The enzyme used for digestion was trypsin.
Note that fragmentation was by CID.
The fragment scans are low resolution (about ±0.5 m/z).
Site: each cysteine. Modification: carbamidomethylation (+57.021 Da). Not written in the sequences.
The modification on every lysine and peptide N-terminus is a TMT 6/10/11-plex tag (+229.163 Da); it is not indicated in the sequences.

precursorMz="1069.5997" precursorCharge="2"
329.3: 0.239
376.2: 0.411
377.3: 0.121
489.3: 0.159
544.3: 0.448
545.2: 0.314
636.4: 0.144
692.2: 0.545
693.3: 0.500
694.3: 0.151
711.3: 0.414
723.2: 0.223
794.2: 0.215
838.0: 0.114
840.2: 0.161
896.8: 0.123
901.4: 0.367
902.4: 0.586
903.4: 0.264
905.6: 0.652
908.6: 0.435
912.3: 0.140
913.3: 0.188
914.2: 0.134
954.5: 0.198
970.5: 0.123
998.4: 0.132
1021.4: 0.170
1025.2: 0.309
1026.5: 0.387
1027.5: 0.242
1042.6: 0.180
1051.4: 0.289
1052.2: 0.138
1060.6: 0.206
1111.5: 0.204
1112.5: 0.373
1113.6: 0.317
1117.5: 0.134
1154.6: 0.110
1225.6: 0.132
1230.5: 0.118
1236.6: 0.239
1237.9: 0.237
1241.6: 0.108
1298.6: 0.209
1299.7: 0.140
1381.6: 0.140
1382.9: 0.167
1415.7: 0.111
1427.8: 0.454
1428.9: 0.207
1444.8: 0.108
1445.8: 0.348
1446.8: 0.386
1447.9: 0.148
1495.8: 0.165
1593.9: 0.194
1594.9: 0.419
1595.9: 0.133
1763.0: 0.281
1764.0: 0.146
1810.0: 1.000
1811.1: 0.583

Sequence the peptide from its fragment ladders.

Since the precursor at m/z 1069.5997 has charge 2+, its neutral mass is 2137.185 Da.

y ladder from the C-terminus, baseline water + proton = 19.018:
y1 376.2: +357.2 = K(+229.16)
y2 489.3: +113.1 = L/I
y3 636.4: +147.1 = F
y? 908.6: +272.2 = an open gap
y? 1241.6: +333.0 = possibly F + W, or M(+15.99) + W
y? 1298.6: +57.0 = G
y? 1427.8: +129.2 = E
y? 1810.0: +382.2 = an open gap
Remaining mass between the last y ion and MH+: 328.2 = V with the terminal +229.16

b ladder, starting at 1.007 for a proton, read from the N-terminus:
b1 329.3: +328.3 = V with the terminal +229.16
b? 711.3: +382.0 = an open gap
b? 954.5: +243.2 = possibly D + Q, or E + N, or G + W, or R + S
b? 1117.5: +163.0 = Y
b? 1415.7: +298.2 = an open gap
b? 1763.0: +347.3 = an open gap
Final b -> MH+ less water: 357.2 = K(+229.16)

b 954.5 plus y 1241.6 differs from the neutral mass plus two protons by 56.9 = G
b 1117.5 plus y 908.6 differs from the neutral mass plus two protons by 113.1 = L/I
b 1415.7 plus y 908.6 differs from the neutral mass plus two protons by 185.1 = possibly A + N, or G + Q
b 1415.7 plus y 636.4 differs from the neutral mass plus two protons by 87.1 = S

That gives V(382.0 Da)EGGYL(185.1 Da)SFLK; these steps do not settle the rest. Read L as L or I.

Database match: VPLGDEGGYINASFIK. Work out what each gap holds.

Gap 382.0 -> PLGD (382.185)
Gap 185.1 -> NA (185.080)
Whole peptide: calculated 2137.183 Da, measured 2137.185.

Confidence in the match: confident, 99%
Fragment assignments: {"y1": 376.2, "y2": 489.3, "y3": 636.4, "y6": 908.6, "y9": 1241.6, "y10": 1298.6, "y11": 1427.8, "y15": 1810.0, "y15++": 905.6, "b1": 329.3, "b5": 711.3, "b8": 954.5, "b9": 1117.5, "b12": 1415.7, "b15": 1763.0, "parent-H2O++": 1060.6, "y1 M+1": 377.3, "y10 M+1": 1299.7, "y11 M+1": 1428.9, "b15 M+1": 1764.0, "y15 M+1": 1811.1}